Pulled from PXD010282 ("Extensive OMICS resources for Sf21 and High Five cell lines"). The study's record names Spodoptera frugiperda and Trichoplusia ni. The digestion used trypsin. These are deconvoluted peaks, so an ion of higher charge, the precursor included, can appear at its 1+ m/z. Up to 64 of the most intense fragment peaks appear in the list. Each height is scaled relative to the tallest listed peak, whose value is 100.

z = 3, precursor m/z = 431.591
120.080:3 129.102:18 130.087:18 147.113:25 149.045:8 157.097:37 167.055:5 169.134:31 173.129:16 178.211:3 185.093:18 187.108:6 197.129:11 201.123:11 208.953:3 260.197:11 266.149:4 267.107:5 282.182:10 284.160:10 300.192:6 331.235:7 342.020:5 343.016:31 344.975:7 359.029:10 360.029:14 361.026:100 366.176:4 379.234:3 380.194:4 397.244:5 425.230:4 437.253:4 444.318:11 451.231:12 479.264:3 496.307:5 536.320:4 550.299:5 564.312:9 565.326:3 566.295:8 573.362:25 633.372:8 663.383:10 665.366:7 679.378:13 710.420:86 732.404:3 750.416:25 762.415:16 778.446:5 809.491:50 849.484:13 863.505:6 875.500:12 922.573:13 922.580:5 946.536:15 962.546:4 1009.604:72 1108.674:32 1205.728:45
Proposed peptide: SPVSLVHELALK - 99%
Explained intensity: 64%
Bonds covered: 11 of 11
Identified fragments: 147.113 [y1], 260.197 [y2], 331.235 [y3], 444.318 [y4], 573.362 [y5], 710.420 [y6], 809.491 [y7], 922.573 [y8], 1009.604 [y9], 1108.674 [y10], 1205.728 [y11], 185.093 [b2], 284.160 [b3], 425.230 [b8(2+)], 129.102 [y1-H2O], 130.087 [y1-NH3], 266.149 [b3-H2O], 157.097 [a2], 169.134 [internal PV-CO], 173.129 [internal SL-CO], 187.108 [internal VS], 197.129 [internal PV], 201.123 [internal SL], 267.107 [internal HE], 282.182 [internal VSL-H2O], 300.192 [internal VSL], 366.176 [internal VHE], 380.194 [internal HEL], 397.244 [internal PVSL], 437.253 [internal SLVH], 451.231 [internal HELA], 479.264 [internal LVHE], 633.372 [internal PVSLVH]